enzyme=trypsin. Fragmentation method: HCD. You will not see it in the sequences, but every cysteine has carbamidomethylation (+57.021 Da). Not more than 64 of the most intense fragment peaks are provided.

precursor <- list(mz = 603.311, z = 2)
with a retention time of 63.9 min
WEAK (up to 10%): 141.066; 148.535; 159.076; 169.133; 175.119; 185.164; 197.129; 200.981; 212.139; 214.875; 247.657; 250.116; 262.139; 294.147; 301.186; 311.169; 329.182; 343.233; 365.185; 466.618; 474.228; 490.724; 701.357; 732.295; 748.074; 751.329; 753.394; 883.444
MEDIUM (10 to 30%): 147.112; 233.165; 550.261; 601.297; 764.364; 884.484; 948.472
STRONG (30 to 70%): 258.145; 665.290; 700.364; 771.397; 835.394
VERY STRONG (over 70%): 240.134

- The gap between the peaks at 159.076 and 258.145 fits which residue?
  The observed gap, 99.069, agrees with the residue mass of valine (V), 99.068.

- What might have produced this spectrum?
  GTVIAVDANAM(ox)K - 99%

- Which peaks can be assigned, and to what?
  b2-H2O 141.066
y1 147.112
b2 159.076
b3-H2O 240.134
b3 258.145
y2 294.147
y3-CH4SO 301.186
y3 365.185
y5 550.261
y6 665.290
y7-CH4SO 700.364
y7 764.364
y8-CH4SO 771.397
y8 835.394
y9-CH4SO 884.484
y9 948.472

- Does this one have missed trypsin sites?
  There are none.

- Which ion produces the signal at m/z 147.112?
  That peak, m/z 147.112, is y1: the last residue (K), charge 1+.

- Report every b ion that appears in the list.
  b2 and b3.

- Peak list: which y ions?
  y1, y2, y3, y5, y6, y7, y8 and y9.